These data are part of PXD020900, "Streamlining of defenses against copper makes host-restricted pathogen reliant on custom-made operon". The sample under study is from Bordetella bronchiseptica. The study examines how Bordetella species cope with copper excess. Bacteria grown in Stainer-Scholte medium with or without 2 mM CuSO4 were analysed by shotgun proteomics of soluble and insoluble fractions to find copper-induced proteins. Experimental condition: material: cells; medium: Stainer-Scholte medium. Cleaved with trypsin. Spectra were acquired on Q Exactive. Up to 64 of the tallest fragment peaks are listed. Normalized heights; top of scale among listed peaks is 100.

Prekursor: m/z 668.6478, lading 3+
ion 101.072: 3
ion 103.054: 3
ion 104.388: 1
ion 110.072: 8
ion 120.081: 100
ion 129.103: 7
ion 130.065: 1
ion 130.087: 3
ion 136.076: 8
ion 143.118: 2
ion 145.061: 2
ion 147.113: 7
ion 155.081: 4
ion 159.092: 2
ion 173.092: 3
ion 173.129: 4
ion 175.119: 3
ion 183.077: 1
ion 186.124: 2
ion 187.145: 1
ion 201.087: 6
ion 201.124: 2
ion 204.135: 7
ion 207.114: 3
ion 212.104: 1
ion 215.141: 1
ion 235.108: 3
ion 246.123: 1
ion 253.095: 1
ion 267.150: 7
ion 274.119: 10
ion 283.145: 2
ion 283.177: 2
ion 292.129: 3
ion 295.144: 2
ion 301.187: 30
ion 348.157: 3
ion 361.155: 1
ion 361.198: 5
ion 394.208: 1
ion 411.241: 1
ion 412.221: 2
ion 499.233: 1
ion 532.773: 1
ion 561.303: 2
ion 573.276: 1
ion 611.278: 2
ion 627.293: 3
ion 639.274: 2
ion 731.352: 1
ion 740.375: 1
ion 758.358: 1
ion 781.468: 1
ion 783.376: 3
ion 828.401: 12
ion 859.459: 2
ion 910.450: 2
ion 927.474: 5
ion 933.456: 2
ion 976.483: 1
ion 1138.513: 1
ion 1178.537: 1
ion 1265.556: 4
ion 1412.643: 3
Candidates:
- GSFFSLDADHPNC[+71.0371]LQPGK | 35%
Peaks accounted for: immonium Q 101.072; immonium H 110.072; immonium F 120.081; y1-H2O 129.103; y1-NH3 130.087; b2 145.061; y1 147.113; internal PG 155.081; internal SL-CO 173.129; y2-H2O 186.124; internal SL 201.124; y2 204.135; internal SF-CO 207.114; internal PN 212.104; internal SF 235.108; internal DH 253.095; internal FF-CO 267.150; b3-H2O 274.119; y3-H2O 283.177; b3 292.129; internal FF 295.144; y3 301.187; y4-NH3 412.221; internal PNC[+71.0371]L 499.233; y9²⁺ 532.773; internal PNC[+71.0371]LQ 627.293; y14²⁺ 783.376; y8-NH3 910.450; y8 927.474